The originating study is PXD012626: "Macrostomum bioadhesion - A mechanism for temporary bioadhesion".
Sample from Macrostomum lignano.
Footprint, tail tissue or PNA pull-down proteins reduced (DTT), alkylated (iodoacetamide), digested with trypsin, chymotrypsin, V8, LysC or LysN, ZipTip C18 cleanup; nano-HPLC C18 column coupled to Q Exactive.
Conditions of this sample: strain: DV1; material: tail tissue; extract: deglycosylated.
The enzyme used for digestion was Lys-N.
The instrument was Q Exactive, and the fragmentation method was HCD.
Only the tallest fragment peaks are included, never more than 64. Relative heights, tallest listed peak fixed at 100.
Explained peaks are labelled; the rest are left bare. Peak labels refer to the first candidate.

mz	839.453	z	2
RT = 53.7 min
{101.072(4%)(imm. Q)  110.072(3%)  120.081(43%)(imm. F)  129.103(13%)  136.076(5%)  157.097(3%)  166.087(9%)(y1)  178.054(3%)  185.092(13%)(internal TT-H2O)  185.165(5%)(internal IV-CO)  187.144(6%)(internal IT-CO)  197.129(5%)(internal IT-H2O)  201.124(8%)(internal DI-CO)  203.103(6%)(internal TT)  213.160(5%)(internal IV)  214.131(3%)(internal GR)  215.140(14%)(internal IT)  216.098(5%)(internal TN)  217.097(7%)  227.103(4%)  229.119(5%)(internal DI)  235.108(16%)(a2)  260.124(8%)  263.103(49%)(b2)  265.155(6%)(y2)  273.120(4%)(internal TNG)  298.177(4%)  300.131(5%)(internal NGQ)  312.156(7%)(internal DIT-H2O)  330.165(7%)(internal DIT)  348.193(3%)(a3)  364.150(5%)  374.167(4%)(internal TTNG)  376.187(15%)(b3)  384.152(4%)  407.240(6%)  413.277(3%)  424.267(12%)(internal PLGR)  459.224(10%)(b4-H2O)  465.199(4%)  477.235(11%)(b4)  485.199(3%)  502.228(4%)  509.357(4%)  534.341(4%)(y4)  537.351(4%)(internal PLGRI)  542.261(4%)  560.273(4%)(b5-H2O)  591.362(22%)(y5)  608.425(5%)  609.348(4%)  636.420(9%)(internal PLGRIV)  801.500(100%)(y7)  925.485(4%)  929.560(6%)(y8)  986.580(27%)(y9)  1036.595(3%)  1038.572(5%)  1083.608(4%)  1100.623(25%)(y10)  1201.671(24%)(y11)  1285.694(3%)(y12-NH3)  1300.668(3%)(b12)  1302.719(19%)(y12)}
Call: FDITTNGQPLGRIVF - 0.99
Mods: none
Matched intensity: 83%
Neutral mass: 1676.891 Da
Order not shown by the fragments: F1-D2, P9-L10